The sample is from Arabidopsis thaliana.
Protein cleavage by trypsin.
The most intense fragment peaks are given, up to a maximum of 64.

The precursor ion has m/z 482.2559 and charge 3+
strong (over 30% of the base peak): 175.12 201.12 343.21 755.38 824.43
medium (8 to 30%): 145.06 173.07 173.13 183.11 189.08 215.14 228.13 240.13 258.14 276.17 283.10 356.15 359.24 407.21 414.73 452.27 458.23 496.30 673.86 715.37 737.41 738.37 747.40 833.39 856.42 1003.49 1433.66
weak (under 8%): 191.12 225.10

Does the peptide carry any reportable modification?
No, none to report.

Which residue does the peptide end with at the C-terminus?
That is arginine (R).

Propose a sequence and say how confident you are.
{"KEIAFTGSDHAIR": "almost certain, 99%"}

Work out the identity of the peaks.
175.12 -> y1, 240.13 -> b2-H2O, 258.14 -> b2, 359.24 -> y3, 496.30 -> y4, 747.40 -> b7, 755.38 -> y7, 856.42 -> y8, 1003.49 -> y9

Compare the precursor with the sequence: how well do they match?
Calculated m/z: 482.2563; error: -0.8 ppm.